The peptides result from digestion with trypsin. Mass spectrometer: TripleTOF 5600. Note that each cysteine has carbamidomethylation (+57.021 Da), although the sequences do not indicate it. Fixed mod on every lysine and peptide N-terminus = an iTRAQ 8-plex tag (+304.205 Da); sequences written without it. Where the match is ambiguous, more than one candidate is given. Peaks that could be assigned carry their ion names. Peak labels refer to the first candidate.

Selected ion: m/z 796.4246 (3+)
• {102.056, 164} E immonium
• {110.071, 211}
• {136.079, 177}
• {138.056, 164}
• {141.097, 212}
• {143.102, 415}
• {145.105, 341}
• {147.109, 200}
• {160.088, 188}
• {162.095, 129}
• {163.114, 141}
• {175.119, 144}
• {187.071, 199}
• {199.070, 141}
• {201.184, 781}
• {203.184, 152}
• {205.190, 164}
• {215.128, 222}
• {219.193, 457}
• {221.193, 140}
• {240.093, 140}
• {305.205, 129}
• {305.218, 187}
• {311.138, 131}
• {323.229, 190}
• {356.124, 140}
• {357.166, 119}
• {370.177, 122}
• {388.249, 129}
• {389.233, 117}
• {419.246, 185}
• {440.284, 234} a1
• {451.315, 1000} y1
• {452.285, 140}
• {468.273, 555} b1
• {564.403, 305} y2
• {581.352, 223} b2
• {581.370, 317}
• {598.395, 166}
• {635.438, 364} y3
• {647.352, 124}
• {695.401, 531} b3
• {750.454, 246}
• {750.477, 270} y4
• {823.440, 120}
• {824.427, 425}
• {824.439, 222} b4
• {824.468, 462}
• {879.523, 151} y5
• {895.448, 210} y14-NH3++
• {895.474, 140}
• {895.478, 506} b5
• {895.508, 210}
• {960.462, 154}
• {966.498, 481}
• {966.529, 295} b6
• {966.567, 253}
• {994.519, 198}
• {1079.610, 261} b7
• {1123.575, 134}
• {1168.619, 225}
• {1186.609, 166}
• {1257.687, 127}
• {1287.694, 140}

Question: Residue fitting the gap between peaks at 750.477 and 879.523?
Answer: The match is glutamate (E): gap 129.046, residue mass 129.043.

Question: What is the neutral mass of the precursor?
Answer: Applying (m/z − 1.00728) × 3 yields 2386.252 Da.

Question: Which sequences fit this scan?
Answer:
  YLNEAALGEENEDAIK 99%

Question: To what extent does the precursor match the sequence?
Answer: The deviation from the calculated m/z of 796.4232 is +1.8 ppm.

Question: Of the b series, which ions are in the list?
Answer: b1, b2, b3, b4, b5, b6 and b7.

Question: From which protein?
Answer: Ribulose bisphosphate carboxylase/oxygenase activase, chloroplastic (Ahy_B02g060813, A0A445AJL0), residues 415 to 430; the same sequence is also encoded elsewhere (other genes: 1).